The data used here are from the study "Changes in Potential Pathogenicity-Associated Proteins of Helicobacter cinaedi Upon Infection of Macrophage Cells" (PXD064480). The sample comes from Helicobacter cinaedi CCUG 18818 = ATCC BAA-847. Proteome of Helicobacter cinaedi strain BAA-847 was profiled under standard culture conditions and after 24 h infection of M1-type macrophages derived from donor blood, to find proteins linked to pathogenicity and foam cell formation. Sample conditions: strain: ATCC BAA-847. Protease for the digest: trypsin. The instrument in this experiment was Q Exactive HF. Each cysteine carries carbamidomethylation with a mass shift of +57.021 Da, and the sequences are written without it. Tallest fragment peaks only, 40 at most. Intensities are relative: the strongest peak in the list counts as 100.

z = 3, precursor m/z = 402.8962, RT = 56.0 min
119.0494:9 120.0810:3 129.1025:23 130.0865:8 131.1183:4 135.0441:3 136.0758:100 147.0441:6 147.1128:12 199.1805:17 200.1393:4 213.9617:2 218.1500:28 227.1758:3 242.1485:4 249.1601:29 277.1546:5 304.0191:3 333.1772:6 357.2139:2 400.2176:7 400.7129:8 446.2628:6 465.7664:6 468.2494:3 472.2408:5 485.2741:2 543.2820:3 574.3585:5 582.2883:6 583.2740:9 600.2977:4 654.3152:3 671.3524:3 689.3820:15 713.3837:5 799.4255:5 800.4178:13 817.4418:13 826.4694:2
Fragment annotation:
147.11: y1
218.15: y2
333.18: y3
446.26: y4
574.36: y5
689.38: y6
817.44: y7
465.77: y8++
277.15: b2
129.10: y1-H2O
130.09: y1-NH3
200.14: y2-H2O
799.43: y7-H2O
800.42: y7-NH3
400.22: y7-H2O++
400.71: y7-NH3++
249.16: a2
199.18: internal LI-CO
227.18: internal LI
242.15: internal IQ
357.21: internal DKL
472.24: internal DKLD
485.27: internal IQDK
136.08: immonium Y
Match: YLIQDKLDAK
How sure: secure
PTMs: none
Chemical formula: C55H91N13O17
Theoretical neutral mass: 1205.6656 Da
Error: +1.0 ppm
Explained intensity: 83%
Bonds covered: 8 of 9
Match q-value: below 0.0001
Source protein: Alkyl hydroperoxide reductase subunit C/ Thiol specific antioxidant domain-containing protein (HCBAA847_0350, A0AAI8MME1)
Location: 189-198
Residues whose order the peaks leave open: Y1-L2